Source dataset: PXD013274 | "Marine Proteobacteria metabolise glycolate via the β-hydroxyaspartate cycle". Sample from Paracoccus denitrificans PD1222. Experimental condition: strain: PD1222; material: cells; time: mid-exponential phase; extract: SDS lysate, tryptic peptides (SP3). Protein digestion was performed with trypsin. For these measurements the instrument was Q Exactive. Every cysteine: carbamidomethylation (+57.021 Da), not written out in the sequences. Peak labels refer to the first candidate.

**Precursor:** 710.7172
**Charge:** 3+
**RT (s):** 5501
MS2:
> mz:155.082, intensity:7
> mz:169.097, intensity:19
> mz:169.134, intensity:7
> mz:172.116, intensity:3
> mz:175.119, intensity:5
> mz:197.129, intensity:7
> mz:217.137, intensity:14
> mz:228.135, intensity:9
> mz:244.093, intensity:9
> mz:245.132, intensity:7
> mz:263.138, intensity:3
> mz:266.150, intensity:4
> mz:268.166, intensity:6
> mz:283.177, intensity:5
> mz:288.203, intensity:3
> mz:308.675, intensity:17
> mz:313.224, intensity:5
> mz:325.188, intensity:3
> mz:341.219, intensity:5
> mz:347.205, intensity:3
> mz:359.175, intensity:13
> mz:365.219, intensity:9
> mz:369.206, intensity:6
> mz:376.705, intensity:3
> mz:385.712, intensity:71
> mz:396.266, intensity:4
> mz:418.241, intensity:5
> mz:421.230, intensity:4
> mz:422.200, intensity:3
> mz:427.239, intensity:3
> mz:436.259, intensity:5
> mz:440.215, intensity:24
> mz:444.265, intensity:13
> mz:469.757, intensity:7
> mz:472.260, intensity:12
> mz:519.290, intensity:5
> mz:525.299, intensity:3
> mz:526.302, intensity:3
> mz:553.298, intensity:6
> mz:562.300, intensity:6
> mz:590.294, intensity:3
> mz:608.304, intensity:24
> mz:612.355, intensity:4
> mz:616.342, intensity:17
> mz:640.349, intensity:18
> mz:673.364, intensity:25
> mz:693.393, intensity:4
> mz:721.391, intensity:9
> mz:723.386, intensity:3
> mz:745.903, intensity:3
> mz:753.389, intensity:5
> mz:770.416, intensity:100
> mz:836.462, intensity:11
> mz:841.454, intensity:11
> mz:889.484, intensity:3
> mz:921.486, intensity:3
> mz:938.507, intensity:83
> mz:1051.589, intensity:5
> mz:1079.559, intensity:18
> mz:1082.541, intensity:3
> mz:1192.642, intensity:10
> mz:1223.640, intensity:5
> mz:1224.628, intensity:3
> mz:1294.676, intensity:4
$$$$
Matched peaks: 175.12 -> y1; 347.21 -> y3; 418.24 -> y4; 519.29 -> y5; 616.34 -> y6; 308.68 -> y6^2; 673.36 -> y7; 770.42 -> y8; 385.71 -> y8^2; 841.45 -> y9; 421.23 -> y9^2; 938.51 -> y10; 469.76 -> y10^2; 1051.59 -> y11; 526.30 -> y11^2; 1223.64 -> y13; 1294.68 -> y14; 745.90 -> y16^2; 245.13 -> b2; 359.18 -> b4; 472.26 -> b5; 640.35 -> b7; 1079.56 -> b12; 1192.64 -> b13; 753.39 -> y8-NH3; 376.71 -> y8-H2O^2; 921.49 -> y10-NH3; 217.14 -> a2; 444.27 -> a5; 612.36 -> a7; 155.08 -> internal PG; 169.10 -> internal PA; 169.13 -> internal PV-CO; 197.13 -> internal PV; 228.14 -> internal LGG; 244.09 -> internal AGD; 266.15 -> internal PAP; 268.17 -> internal GLP; 325.19 -> internal GGLP; 341.22 -> internal LGGL; 365.22 -> internal PAPV; 436.26 -> internal PAPVA; 440.22 -> internal PVAGD; 553.30 -> internal PVAGDL
Interpretation: MLGGLPAPVAGDLPAPGPTATAR, 0.99
Mods: none | Mass error: -0.3 ppm | Intensity explained: 85% | Bond coverage: 16 of 22 | From protein: Acetyl-coenzyme A carboxylase carboxyl transferase subunit beta (accD, A1B3I5) | Location: 278-300 | Protein's organism: Paracoccus denitrificans | Observed mass: 2129.130 Da